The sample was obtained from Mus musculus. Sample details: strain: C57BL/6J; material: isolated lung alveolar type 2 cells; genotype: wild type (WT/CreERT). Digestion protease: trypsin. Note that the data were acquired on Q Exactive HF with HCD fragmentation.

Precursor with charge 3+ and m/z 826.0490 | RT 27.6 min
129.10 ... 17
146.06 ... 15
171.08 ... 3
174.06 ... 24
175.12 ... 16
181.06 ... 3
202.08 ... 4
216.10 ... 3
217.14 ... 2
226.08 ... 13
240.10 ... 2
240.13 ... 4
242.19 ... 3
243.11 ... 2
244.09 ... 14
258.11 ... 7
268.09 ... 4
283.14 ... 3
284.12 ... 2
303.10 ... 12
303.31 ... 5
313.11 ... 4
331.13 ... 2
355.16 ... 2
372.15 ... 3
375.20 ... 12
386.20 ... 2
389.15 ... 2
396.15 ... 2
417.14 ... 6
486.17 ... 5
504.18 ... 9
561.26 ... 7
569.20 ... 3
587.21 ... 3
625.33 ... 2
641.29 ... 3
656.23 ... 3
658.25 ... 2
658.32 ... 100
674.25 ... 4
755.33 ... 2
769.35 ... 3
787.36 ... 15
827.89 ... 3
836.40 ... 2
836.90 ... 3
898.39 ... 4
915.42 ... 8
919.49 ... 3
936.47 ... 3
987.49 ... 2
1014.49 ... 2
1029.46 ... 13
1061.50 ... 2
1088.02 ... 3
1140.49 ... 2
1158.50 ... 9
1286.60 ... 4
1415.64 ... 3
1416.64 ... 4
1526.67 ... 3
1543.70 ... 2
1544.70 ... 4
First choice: (+42.01)-MENSTSLKQEKENQEPGEAER [almost certain]
PTMs: acetylation on the N-terminus; Mass error: +2.7 ppm; Explained intensity: 85%; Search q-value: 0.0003; From protein: Radial spoke head protein 4 homolog A (Rsph4a, Q8BYM7); Location: 1-21; Species: Mus musculus; Observed mass: 2475.125 Da
Matched peaks: 175.12 = y1 | 375.20 = y3 | 561.26 = y5 | 658.32 = y6 | 787.36 = y7 | 915.42 = y8 | 1029.46 = y9 | 1158.50 = y10 | 1286.60 = y11 | 1415.64 = y12 | 1543.70 = y13 | 836.40 = y14++ | 936.47 = y16++ | 174.06 = b1 | 303.10 = b2 | 417.14 = b3 | 504.18 = b4 | 1061.50 = b9 | 641.29 = y6-NH3 | 769.35 = y7-H2O | 898.39 = y8-NH3 | 1140.49 = y10-H2O | 1526.67 = y13-NH3 | 827.89 = y14-NH3++ | 486.17 = b4-H2O | 587.21 = b5-H2O | 674.25 = b6-H2O | 1544.70 = b13-NH3 | 146.06 = a1 | 389.15 = a3 | 202.08 = NS internal | 216.10 = EN-CO internal | 226.08 = EN-H2O internal | 240.10 = QE-H2O internal | 242.19 = LK internal | 243.11 = NQ internal | 244.09 = EN internal | 258.11 = QE internal | 284.12 = EPG internal | 313.11 = ENS-H2O internal | 331.13 = ENS internal | 355.16 = QEP internal | 372.15 = ENQ internal | 386.20 = KQE internal | 836.90 = y14++ isotope | 1416.64 = y12 isotope